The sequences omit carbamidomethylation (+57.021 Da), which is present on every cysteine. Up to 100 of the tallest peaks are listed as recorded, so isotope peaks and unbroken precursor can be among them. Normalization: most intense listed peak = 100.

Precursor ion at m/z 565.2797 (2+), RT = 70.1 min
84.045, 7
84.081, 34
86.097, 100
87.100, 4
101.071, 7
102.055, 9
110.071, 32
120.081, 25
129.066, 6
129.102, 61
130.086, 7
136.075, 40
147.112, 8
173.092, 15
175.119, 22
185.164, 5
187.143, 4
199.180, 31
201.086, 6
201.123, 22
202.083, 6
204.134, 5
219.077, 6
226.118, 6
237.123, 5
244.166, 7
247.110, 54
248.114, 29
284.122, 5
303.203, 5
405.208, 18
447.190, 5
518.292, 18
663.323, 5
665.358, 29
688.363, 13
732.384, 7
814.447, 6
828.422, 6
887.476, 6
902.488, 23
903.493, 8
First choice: EATYFLSGNK (0.99)
PTMs: none
Chemical formula: C51H76N12O17
Theoretical neutral mass: 1128.5451 Da
Intensity explained: 58%
Protein match: LCCL domain-containing protein (PBANKA_1035200, A0A509ANB6)
Residues: 151-160
Species: Plasmodium berghei
Order not shown by the fragments: E1-A2, S7-N9
Peak labels: {"84.045": "immonium E-H2O", "84.081": "immonium K-NH3", "86.097": "immonium L/I", "87.100": "immonium L/I 13C", "102.055": "a1", "120.081": "immonium F", "129.102": "y1-H2O", "130.086": "y1-NH3", "136.075": "immonium Y", "147.112": "y1", "173.092": "a2", "201.086": "b2", "201.123": "int. LS", "284.122": "b3-H2O", "405.208": "y4", "447.190": "b4-H2O", "518.292": "y5", "665.358": "y6", "828.422": "y7"}

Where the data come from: The digesting enzyme was trypsin. Acquired on Q Exactive Plus.